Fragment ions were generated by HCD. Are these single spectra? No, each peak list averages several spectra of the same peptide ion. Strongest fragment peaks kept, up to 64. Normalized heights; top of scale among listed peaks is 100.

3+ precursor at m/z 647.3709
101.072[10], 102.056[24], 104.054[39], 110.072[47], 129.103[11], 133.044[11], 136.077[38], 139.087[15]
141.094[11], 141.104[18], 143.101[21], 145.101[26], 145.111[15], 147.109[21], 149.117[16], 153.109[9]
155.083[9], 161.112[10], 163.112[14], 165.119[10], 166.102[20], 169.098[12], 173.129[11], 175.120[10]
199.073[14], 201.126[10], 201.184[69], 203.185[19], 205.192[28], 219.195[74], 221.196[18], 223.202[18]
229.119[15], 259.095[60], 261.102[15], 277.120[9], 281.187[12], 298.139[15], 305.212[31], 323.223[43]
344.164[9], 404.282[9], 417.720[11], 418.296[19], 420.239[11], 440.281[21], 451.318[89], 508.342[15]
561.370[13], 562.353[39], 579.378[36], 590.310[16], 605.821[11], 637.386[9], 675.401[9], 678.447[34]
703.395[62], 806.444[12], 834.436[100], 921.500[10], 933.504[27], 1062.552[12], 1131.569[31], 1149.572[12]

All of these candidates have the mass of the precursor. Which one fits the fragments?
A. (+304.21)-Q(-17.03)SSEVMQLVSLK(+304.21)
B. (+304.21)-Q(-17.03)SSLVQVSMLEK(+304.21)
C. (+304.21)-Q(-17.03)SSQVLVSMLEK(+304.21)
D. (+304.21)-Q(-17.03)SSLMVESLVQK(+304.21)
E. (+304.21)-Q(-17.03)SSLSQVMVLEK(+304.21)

D

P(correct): 99%
Annotated peaks:
imm. Q 101.07
imm. E 102.06
imm. M 104.05
intact tag 305.21
y1 451.32
y2-H2O 561.37
y2-NH3 562.35
y2 579.38
b3 590.31
a4 675.40
y3 678.45
b4 703.40
a5 806.44
b5 834.44
b6 933.50
b7 1062.55
b8-H2O 1131.57
b8 1149.57